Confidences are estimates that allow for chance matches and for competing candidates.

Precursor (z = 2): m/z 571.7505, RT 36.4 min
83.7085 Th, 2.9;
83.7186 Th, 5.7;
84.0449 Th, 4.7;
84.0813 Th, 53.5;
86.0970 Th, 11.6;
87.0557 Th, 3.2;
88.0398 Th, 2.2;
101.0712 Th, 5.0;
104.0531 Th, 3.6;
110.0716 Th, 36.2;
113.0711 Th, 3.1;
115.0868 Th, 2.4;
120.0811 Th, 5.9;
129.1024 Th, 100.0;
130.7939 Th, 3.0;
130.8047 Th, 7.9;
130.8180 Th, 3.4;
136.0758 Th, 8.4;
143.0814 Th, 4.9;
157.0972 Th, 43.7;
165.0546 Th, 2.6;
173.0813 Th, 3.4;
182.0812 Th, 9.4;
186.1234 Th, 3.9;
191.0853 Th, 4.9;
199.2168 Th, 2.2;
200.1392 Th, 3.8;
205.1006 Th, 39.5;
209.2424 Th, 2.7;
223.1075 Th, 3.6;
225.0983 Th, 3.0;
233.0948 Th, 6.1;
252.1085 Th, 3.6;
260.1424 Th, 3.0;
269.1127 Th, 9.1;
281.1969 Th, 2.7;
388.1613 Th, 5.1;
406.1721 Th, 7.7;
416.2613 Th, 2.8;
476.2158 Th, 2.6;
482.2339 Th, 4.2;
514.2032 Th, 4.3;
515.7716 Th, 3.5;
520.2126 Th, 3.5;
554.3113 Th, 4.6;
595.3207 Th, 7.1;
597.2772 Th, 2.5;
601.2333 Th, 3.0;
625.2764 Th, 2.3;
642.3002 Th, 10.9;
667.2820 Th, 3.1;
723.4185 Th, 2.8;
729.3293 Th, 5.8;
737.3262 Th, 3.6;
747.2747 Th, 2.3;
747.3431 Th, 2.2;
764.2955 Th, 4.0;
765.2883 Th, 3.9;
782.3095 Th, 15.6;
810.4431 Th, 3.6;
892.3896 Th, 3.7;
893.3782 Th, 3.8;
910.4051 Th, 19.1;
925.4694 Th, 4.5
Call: TMKDFNHSY [high]
PTMs: none
Elemental formula: C50H71N13O16S
Monoisotopic mass: 1141.4862 Da
Matched intensity: 46%
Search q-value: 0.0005
Protein's organism: Homo sapiens
Residues whose order the peaks leave open: T1-M2
Peak identities: K-NH3 immonium = 84.0813; N immonium = 87.0557; D immonium = 88.0398; M immonium = 104.0531; H immonium = 110.0716; F immonium = 120.0811; Y immonium = 136.0758; y1+ = 182.0812; a2+ = 205.1006; b2+ = 233.0948; y2+ = 269.1127; y3-H2O+ = 388.1613; y3+ = 406.1721; b4+ = 476.2158; internal DFNH = 514.2032; y4+ = 520.2126; y5+ = 667.2820; b6+ = 737.3262; y6-H2O+ = 764.2955; y6-NH3+ = 765.2883; y6+ = 782.3095; y7-H2O+ = 892.3896; y7-NH3+ = 893.3782; y7+ = 910.4051

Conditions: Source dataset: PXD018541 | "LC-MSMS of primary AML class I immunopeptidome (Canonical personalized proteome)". Sample species: Homo sapiens. Sample conditions: material: leukemic blasts; clinical group: acute myeloid leukemia; extract: MHC class I peptides. Enzyme: none (no digestion step). Instrument = Q Exactive HF.